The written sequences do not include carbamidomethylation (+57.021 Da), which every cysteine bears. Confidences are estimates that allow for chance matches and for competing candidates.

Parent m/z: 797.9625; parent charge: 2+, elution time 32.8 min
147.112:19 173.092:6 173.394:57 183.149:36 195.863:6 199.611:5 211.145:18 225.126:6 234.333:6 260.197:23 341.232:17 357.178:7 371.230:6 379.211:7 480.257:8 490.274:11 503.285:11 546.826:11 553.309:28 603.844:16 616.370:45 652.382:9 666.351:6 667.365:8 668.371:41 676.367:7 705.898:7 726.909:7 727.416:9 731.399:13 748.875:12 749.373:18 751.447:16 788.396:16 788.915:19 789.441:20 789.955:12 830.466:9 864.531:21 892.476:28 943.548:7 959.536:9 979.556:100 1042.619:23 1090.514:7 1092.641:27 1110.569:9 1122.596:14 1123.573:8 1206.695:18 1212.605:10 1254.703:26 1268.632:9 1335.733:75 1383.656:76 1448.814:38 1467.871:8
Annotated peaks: 147.112 is y1, 260.197 is y2, 503.285 is y4, 616.370 is y5, 731.399 is y6, 943.548 is y8, 1042.619 is y9, 1254.703 is y11, 705.898 is y12++, 341.232 is b3, 553.309 is b5, 652.382 is b6, 751.447 is b7, 864.531 is b8, 979.556 is b9, 490.274 is b9++, 1092.641 is b10, 546.826 is b10++, 1206.695 is b11, 603.844 is b11++, 1335.733 is b12, 668.371 is b12++, 1448.814 is b13, 371.230 is y3-H2O, 789.441 is parent-NH3++, 357.178 is internal-INE
Proposed peptides:
1) LARPDVVIDINELK (confident, 99%)
Mods: none; Calculated mass: 1593.9090 Da; Precursor mass error: +0.9 ppm; Share of listed intensity explained: 58%; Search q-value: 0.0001; Protein's organism: Ferrimicrobium acidiphilum; Observed mass: 1593.910 Da; Order not shown by the fragments: L1-A2, P4-D5

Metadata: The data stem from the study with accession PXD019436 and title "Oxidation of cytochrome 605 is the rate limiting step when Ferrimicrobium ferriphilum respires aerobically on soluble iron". Taxon: Ferrimicrobium acidiphilum DSM 19497. Sample details: run type: fraction series; strain: DSM 19497; material: cells; fraction: basic reverse phase fraction 10. The proteins underwent trypsin digestion. The mass spectrometer used was Orbitrap Fusion, with HCD as the fragmentation method.